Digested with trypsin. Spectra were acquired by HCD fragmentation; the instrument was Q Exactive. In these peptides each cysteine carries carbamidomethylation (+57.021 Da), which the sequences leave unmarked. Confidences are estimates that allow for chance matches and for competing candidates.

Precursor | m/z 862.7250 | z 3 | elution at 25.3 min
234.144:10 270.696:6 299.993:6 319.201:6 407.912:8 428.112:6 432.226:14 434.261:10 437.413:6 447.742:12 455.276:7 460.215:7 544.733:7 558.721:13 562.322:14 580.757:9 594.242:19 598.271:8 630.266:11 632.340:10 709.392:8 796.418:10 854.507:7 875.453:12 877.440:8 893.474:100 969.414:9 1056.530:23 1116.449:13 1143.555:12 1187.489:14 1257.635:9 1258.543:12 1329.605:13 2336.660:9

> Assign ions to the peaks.
y(2) = 234.144 | y(4) = 434.261 | y(6) = 562.322 | y(7) = 709.392 | y(8) = 796.418 | y(9) = 893.474 | y(10) = 1056.530 | y(11) = 1143.555 | y(12) = 1257.635 | b(8) = 969.414 | b(9) = 1116.449 | b(9)²⁺ = 558.721 | b(10) = 1187.489 | b(10)²⁺ = 594.242 | b(11) = 1258.543 | y(9)-H2O = 875.453

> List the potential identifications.
GFYTHDTFM[Oxidation]AAANSYPSFGASISK [almost certain, 99%]

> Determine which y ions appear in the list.
y2, y4, y6, y7, y8, y9, y10, y11 and y12.

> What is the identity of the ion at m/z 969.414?
The peak at m/z 969.414 belongs to b(8), i.e. the first 8 residues (GFYTHDTF), charge 1+.

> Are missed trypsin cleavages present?
Missed cleavages: none.

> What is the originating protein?
Endochitinase CHI (CHI, O24603, Arabidopsis thaliana), residues 100 to 123; number of other genes with the same peptide: 2.